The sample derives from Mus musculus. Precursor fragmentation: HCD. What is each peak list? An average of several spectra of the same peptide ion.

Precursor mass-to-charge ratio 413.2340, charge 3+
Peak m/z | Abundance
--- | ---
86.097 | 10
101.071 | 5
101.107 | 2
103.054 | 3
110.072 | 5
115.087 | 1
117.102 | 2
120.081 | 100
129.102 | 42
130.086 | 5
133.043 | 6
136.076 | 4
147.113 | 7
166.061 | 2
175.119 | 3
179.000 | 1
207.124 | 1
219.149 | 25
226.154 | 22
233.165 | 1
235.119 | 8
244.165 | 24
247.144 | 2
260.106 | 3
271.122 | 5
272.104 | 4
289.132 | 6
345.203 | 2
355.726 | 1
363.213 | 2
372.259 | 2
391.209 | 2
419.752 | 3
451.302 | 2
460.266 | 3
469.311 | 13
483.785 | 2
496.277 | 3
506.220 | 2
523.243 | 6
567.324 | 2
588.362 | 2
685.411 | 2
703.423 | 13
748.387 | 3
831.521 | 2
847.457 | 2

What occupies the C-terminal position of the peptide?
K = lysine.

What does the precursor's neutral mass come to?
Computed: 1236.680 Da. Method: (m/z − 1.00728) × 3.

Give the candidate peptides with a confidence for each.
FVC(+57.02)KPHPKPK (0.99)

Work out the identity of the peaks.
m/z 101.107: Imm-K
m/z 110.072: Imm-H
m/z 120.081: Imm-F
m/z 129.102: y1-H2O
m/z 130.086: y1-NH3
m/z 133.043: Imm-C(cam)
m/z 147.113: y1
m/z 207.124: internal PH-CO
m/z 219.149: a2
m/z 226.154: y2-H2O
m/z 235.119: internal PH
m/z 244.165: y2
m/z 247.144: b2
m/z 260.106: internal VC(+57.02)
m/z 289.132: internal C(+57.02)K
m/z 363.213: internal KPH
m/z 372.259: y3
m/z 451.302: y4-H2O
m/z 460.266: internal KPHP
m/z 469.311: y4
m/z 496.277: y8 2+
m/z 523.243: internal C(+57.02)KPH
m/z 703.423: y6
m/z 831.521: y7

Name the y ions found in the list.
y1, y2, y3, y4, y6, y7 and y8.

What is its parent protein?
Antiviral innate immune response receptor RIG-I (Rigi, Q6Q899), residues 843 to 852.

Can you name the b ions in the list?
b2.

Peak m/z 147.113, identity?
mz=147.113; ion=y1; description=the last residue (K), charge 1+